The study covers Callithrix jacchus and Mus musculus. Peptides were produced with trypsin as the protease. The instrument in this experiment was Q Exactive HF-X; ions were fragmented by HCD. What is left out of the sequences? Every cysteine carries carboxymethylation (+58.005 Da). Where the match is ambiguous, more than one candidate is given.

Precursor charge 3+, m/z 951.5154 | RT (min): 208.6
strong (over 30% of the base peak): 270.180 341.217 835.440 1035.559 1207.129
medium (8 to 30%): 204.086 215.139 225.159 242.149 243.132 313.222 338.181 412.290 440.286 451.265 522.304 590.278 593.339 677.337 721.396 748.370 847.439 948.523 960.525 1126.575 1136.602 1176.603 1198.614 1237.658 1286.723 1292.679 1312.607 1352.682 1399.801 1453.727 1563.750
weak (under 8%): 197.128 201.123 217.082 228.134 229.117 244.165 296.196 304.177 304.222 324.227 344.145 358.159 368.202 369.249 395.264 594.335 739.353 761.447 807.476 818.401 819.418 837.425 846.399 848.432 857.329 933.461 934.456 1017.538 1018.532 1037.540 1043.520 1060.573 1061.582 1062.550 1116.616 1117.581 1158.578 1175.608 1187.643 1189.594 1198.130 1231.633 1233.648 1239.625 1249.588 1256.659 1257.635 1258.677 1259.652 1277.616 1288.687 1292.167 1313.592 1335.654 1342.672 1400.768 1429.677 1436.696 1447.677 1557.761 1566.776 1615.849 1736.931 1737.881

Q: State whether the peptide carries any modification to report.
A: None to report.

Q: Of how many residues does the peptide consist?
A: 27 residues in total.

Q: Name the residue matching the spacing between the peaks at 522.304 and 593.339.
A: Delta = 71.035; match: alanine (A) (residue mass 71.037).

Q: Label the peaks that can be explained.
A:
mz,ion
338.181,y2 +YR
451.265,y3 +L
522.304,y4 +A
593.339,y5 +A
721.396,y6 +Q
835.440,y7 +N
948.523,y8 +L
1035.559,y9 +S
1136.602,y10 +T
1237.658,y11 +T
1352.682,y12 +D
1453.727,y13 +T
1736.931,y16 +AVL
1207.129,y22 2+
1256.659,y23 2+ +V
1292.167,y24 2+ +A
270.180,b3 +VAV
341.217,b4 +A
440.286,b5 +V
807.476,b8 +PNR
1116.616,b11 +PPD
1187.643,b12 +A
594.335,b12 2+
1286.723,b13 +V
1399.801,b14 +L
818.401,y7-NH3
1017.538,y9-H2O
1018.532,y9-NH3
1335.654,y12-NH3
1436.696,y13-NH3
1198.130,y22-H2O 2+
1198.614,y22-NH3 2+
313.222,a4
412.290,a5
197.128,int. VP
201.123,int. SL
215.139,int. LT
217.082,int. TD
228.134,int. LN
242.149,int. AVA
368.202,int. PNR
677.337,int. PNRPPD
1292.679,y24 2+ 13C

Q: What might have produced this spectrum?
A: VAVAVPNRPPDAVLTDTTSLNQAALYR, secure, 99%

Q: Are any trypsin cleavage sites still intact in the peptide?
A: No.